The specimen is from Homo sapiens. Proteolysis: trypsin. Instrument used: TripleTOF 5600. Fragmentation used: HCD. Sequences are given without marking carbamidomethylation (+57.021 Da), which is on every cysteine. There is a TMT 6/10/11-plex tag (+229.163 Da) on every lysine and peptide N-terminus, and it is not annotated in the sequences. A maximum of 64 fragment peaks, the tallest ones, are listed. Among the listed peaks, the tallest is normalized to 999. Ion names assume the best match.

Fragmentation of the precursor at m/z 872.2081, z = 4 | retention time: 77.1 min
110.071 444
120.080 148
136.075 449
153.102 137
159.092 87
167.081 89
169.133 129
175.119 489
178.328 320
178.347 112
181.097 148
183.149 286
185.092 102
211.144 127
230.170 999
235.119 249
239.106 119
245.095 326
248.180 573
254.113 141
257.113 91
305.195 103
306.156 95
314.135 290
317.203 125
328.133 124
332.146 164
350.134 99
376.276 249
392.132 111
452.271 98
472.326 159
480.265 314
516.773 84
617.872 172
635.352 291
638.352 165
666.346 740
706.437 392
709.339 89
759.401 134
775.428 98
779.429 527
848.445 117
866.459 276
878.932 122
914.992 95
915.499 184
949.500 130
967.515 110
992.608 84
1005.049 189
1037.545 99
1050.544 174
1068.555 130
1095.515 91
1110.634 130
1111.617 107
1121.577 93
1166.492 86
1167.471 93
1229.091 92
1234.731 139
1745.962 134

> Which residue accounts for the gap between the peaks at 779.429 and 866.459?
For a gap of 87.030, the match is serine (S), with residue mass 87.032.

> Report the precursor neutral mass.
3484.803 Da, which is the difference m/z − 1.00728 multiplied by 4.

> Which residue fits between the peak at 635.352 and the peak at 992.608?
A difference of 357.256 is observed; it matches lysine (K) with a TMT 6/10/11-plex tag, residue mass 357.258.

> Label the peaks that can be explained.
y1 (175.119) | y5 (635.352) | y6 (992.608) | y8 (1234.731) | y8^2+ (617.872) | y11^2+ (775.428) | y13 (1745.962) | b1 (317.203) | b2 (480.265) | b3 (666.346) | b4 (779.429) | b5 (866.459) | b6 (967.515) | b7 (1068.555) | b5-H2O (848.445) | b6-H2O (949.500) | b7-H2O (1050.544) | b8-H2O (1121.577) | a2 (452.271) | a3 (638.352) | internal PM(ox)M(ox) (392.132) | imm. Y (136.075) | imm. W (159.092) | cleaved tag (230.170)

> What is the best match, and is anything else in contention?
SYWLSTTAPLPM(ox)M(ox)PVAEDEIKPYISR (near certain)

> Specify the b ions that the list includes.
b1, b2, b3, b4, b5, b6 and b7.

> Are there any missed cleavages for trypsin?
Missed cleavages: none.

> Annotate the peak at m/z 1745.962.
m/z 1745.962: y13, the last 13 residues (PVAEDEIKPYISR), charge 1+.

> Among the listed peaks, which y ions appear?
y1, y5, y6, y8, y11 and y13.